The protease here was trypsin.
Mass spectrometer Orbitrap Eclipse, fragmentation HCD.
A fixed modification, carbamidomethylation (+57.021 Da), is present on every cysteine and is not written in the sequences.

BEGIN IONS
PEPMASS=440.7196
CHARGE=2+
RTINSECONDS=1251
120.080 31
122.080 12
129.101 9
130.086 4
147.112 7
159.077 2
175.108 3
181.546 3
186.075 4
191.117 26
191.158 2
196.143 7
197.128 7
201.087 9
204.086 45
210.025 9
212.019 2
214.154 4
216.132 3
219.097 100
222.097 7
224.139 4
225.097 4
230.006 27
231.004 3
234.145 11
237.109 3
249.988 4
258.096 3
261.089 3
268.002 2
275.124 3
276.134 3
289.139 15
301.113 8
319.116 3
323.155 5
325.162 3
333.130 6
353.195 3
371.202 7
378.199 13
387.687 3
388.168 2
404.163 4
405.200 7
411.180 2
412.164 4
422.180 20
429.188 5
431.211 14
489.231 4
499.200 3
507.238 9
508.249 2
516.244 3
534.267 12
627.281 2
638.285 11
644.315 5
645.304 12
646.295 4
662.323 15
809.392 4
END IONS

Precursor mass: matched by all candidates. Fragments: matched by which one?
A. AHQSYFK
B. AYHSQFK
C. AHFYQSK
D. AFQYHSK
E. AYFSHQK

D fits best. The number of matched b and y ions is 3 for A, 3 for B, 4 for C, 7 for D and 3 for E.

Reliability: 0.99
Fragment assignments: y(1) (147.11), y(2) (234.15), y(3) (371.20), y(4) (534.27), y(5) (662.32), y(6) (809.39), y(6)++ (405.20), y(1)-H2O (129.10), y(1)-NH3 (130.09), y(2)-H2O (216.13), y(3)-H2O (353.20), y(5)-H2O (644.32), y(5)-NH3 (645.30), y(5)-NH3++ (323.16), a(2) (191.12), int QYH (429.19), immonium F (120.08)